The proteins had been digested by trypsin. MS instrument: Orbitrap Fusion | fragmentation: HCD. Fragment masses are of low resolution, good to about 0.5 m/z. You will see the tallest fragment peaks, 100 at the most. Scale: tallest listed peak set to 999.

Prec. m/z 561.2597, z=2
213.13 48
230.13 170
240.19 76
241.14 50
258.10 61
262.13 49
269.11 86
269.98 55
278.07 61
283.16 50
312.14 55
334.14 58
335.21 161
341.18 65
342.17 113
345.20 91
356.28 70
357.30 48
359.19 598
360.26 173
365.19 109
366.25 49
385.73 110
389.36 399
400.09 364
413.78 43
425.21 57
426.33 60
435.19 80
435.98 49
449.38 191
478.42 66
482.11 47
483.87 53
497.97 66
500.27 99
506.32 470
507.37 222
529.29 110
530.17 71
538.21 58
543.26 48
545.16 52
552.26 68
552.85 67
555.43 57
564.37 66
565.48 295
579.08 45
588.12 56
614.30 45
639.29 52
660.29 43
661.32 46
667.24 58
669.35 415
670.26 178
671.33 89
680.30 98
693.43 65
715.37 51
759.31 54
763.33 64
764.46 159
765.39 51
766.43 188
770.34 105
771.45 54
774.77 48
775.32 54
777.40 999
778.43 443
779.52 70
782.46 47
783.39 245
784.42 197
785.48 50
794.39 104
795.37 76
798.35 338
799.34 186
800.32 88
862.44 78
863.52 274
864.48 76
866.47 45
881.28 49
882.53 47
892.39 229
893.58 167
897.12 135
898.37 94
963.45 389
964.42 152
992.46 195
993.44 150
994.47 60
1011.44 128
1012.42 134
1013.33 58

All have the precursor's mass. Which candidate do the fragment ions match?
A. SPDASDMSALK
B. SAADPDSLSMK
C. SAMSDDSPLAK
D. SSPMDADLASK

(B)

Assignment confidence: near certain, 99%
Fragment annotation: b3 (230.13) | y2 (278.07) | b4 (345.20) | y3 (365.19) | y7^2 (389.36) | y4 (478.42) | y6 (680.30) | y7 (777.40) | y7 iso1 (778.43) | y8 (892.39) | y8 iso1 (893.58) | y9 (963.45) | y9 iso1 (964.42)